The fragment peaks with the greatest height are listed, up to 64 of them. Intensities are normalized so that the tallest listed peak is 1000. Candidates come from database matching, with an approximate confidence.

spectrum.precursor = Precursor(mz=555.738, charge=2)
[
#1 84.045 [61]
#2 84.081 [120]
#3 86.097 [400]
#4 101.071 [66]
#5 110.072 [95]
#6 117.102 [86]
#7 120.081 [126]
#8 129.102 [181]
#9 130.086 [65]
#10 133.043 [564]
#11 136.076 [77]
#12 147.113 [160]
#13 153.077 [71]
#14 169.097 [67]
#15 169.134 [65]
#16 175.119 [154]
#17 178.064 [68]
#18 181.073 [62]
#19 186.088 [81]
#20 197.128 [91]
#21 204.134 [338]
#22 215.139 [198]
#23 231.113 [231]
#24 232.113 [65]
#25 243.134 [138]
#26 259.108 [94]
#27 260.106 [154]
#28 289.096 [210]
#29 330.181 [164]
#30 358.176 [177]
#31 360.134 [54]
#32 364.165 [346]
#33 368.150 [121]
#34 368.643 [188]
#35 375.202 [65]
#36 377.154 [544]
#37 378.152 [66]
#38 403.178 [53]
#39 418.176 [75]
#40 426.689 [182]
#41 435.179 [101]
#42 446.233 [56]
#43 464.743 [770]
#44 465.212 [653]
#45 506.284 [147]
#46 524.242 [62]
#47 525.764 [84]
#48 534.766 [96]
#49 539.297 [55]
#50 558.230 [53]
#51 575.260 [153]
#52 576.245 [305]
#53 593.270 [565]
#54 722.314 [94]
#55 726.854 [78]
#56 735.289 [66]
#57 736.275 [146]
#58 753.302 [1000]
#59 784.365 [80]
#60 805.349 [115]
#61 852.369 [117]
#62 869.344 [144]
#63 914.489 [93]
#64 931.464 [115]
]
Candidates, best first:
1) [-17.0265]-QFVC[+57.0215]QTC[+57.0215]GK	99%
Elemental formula: C46H71N13O15S2
Calculated monoisotopic mass: 1109.4634 Da
Share of listed intensity explained: 64%
From protein: Zinc finger and BTB domain-containing protein 1 (ZBTB1, Q9Y2K1)
Residues: 605-613
Protein's organism: Homo sapiens
Order not fixed by the main ion series: Q1-F2
Peak assignments:
mz,ion
753.30,y6
465.21,y4
593.27,y5
133.04,imm(C(cam))
377.15,y6(2+)
364.17,y3
204.13,y2
576.25,y5-NH3
231.11,a2
289.10,internal-C[+57.0215]Q
368.64,y6-NH3(2+)
426.69,y7(2+)
129.10,y1-H2O
358.18,b3
330.18,a3
147.11,y1
260.11,internal-VC[+57.0215]
575.26,y5-H2O
736.28,y6-NH3
120.08,imm(F)
368.15,y6-H2O(2+)
84.08,imm(K-NH3)
852.37,y7
259.11,b2
418.18,y7-NH3(2+)
735.29,y6-H2O
101.07,imm(Q)
232.11,internal-VC[+57.0215]-CO
130.09,y1-NH3
84.05,a1

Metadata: This sample is of Homo sapiens origin. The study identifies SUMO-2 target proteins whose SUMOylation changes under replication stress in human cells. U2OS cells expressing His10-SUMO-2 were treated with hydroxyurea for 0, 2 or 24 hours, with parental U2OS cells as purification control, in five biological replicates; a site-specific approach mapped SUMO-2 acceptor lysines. Conditions of this sample: strain: U2OS; treatment: untreated; time: 0 h; extract: His10-SUMO-2 conjugate purification (denaturing). Enzyme: trypsin. The method of fragmentation was HCD.